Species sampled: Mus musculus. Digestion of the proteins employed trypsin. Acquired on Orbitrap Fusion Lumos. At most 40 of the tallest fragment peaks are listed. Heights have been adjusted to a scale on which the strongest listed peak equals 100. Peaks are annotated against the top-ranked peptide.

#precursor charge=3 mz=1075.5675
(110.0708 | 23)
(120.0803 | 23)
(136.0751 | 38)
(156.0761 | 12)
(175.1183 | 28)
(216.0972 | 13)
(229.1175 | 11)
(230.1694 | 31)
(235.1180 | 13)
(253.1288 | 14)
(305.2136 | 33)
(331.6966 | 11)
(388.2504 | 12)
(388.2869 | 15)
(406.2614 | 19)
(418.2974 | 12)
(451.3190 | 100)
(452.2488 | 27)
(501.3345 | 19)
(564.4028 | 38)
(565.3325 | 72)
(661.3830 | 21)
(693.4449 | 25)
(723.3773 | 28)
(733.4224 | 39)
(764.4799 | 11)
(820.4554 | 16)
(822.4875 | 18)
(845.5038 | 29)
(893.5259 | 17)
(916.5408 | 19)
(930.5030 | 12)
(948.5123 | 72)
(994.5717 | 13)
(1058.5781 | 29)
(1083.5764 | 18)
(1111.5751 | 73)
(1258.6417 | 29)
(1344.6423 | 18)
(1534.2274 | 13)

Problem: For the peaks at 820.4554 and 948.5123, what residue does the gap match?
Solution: Gap of 128.0569 observed, consistent with residue mass 128.0586 for glutamine (Q).

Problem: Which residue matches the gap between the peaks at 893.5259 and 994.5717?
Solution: The gap comes to 101.0458. The residue that fits is threonine (T), residue mass 101.0477.

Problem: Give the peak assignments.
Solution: 451.3190 y1; 564.4028 y2; 693.4449 y3; 822.4875 y4; 893.5259 y5; 994.5717 y6; 452.2488 b1; 565.3325 b2; 733.4224 b4; 820.4554 b5; 948.5123 b6; 1111.5751 b7; 1258.6417 b8; 501.3345 b2-CH4SO; 930.5030 b6-H2O; 1083.5764 a7; 216.0972 int. SQ; 229.1175 int. VE; 120.0803 F immonium; 136.0751 Y immonium; 305.2136 whole tag

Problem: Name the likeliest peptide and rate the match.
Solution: (+304.21)-M(+15.99)IPASQYFSAGETSVVELTAEELK(+304.21) 0.99

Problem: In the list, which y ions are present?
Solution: y1, y2, y3, y4, y5 and y6.